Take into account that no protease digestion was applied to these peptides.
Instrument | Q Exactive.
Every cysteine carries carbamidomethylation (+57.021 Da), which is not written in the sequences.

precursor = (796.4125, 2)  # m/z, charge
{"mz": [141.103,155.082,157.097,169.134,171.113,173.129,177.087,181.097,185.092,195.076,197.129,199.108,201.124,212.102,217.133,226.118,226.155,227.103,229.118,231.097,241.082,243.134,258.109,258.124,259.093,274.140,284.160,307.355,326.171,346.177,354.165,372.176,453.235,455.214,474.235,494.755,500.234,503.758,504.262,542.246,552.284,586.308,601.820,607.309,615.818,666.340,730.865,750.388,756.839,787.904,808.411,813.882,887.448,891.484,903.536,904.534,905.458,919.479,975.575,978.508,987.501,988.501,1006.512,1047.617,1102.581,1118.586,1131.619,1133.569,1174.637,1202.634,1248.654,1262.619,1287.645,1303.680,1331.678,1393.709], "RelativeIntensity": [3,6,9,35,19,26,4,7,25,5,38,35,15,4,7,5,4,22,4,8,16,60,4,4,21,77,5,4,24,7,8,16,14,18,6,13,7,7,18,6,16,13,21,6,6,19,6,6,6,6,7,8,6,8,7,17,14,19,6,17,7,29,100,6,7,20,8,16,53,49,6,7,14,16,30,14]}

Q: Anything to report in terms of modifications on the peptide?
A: None.

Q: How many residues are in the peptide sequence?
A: Residues: 14.

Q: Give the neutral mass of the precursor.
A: Mass (neutral) 1590.810 Da, computed as (m/z − 1.00728) × 2.

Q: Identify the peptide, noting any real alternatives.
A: TPFQFRAASPVEEL
Match confidence: 99%

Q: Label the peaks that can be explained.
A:
- 157.097: int. SP-CO
- 169.134: int. PV-CO
- 171.113: a2
- 181.097: b2-H2O
- 185.092: int. SP
- 197.129: int. PV
- 199.108: b2
- 201.124: int. VE-CO
- 229.118: int. VE
- 231.097: int. EE-CO
- 241.082: int. EE-H2O
- 243.134: y2-H2O
- 259.093: int. EE
- 284.160: int. SPV
- 326.171: int. PVE
- 346.177: b3
- 372.176: y3-H2O
- 455.214: int. PVEE
- 474.235: b4
- 494.755: b9-H2O^2
- 503.758: b9^2
- 552.284: b10^2
- 586.308: y5
- 601.820: b11^2
- 666.340: b12^2
- 730.865: b13^2
- 787.904: prec-NH3^2
- 891.484: a8
- 919.479: b8
- 988.501: b9-H2O
- 1006.512: b9
- 1118.586: y10
- 1174.637: a11
- 1202.634: b11
- 1303.680: a12
- 1331.678: b12
- 1393.709: y12

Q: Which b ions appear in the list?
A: b2, b3, b4, b8, b9, b10, b11, b12 and b13.

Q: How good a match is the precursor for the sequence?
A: A theoretical m/z of 796.4094 puts the error at +3.9 ppm.

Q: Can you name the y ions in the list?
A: y5, y10 and y12.